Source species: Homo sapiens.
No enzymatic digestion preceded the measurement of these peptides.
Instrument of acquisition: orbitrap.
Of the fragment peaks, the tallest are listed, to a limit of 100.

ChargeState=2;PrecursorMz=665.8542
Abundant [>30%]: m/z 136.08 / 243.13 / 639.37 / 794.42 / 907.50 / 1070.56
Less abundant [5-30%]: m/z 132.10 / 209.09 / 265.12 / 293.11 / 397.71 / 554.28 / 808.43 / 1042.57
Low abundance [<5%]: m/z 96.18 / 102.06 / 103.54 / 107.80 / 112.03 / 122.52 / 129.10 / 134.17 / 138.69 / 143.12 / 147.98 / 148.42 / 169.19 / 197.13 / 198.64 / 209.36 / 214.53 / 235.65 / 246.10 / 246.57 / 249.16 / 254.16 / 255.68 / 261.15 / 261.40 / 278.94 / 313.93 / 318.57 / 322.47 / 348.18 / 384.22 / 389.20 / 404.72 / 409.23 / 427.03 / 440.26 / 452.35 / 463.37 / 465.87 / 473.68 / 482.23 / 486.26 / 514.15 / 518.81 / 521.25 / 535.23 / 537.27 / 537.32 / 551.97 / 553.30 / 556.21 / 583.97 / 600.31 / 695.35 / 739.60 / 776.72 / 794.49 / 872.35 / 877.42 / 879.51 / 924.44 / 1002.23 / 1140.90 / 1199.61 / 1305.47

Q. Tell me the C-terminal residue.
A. The residue is leucine or isoleucine (L/I).

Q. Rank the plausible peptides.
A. VPRSPQELYEL (99%)

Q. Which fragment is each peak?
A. 102.06 is E immonium | 132.10 is y1 | 136.08 is Y immonium | 197.13 is b2 | 243.13 is y2-H2O | 254.16 is int(PR) | 261.15 is y2 | 265.12 is int(YE-CO) | 293.11 is int(YE) | 389.20 is b7-NH3²⁺ | 397.71 is b7²⁺ | 537.32 is b5 | 600.31 is b10²⁺ | 695.35 is int(PRSPQE) | 794.42 is b7 | 879.51 is a8 | 907.50 is b8 | 1042.57 is a9 | 1070.56 is b9 | 1199.61 is b10

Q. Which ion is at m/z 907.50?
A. The peak at m/z 907.50 is the ion b8, which here means the first 8 residues (VPRSPQEL), charge 1+.

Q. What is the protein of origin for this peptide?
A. E3 ubiquitin-protein ligase TRIP12 (TRIP12, Q14669), residues 717 to 727.

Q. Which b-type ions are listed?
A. b2, b5, b7, b8, b9 and b10.

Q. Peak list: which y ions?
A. y1 and y2.